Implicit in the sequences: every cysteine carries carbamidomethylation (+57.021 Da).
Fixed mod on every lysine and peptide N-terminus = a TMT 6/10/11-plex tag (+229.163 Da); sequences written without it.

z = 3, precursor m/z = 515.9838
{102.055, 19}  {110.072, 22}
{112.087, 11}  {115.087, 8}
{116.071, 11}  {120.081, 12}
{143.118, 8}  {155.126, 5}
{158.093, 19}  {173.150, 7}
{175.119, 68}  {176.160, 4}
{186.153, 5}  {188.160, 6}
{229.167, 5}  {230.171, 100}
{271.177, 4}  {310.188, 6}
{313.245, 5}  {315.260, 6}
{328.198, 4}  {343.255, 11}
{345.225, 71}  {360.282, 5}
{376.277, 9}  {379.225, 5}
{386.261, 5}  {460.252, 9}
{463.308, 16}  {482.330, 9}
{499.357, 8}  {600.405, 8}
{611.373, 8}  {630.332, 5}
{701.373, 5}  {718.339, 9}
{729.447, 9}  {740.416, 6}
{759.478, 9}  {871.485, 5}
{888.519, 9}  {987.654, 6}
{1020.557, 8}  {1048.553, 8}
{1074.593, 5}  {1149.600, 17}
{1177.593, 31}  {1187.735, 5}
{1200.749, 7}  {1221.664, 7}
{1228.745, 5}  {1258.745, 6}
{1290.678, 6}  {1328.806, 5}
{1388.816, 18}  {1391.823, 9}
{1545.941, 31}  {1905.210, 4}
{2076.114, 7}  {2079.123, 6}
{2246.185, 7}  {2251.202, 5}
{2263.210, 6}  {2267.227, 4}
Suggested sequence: EAEAASIKIR
Confidence: 0.99
PTMs: only the fixed ones | Formula: C62[13C]8H122N16[15N]2O20 | Calculated monoisotopic mass: 1544.9292 Da | Share of listed intensity explained: 36% | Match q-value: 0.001 | Organism: Homo sapiens | Measured neutral mass: 1544.930 Da | Order taken from the database: A2-E3, S6-K8
Matched peaks:
* 230.171 = intact tag
* 175.119 = y1
* 1545.941 = precursor
* 102.055 = immonium E
* 158.093 = y1-NH3
* 112.087 = immonium R-NH3
* 1258.745 = b8
* 987.654 = y7
* 630.332 = b4
* 701.373 = b5
* 1187.735 = y9
* 271.177 = y2-NH3

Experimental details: The sample material stems from Homo sapiens. Experimental condition: strain: iPSC line with NKX2-1 GFP and SFTPC tdTomato reporters; material: iPSC-derived alveolar epithelial type 2 cells; genotype: doxycycline-inducible KRAS G12D in AAVS1; extract: whole proteome; tmt mix: doxycycline vs vehicle. enzyme=trypsin. Source instrument: Q Exactive HF-X. The peak lists were processed by MaxQuant, which moves fragments of known charge to their 1+ m/z.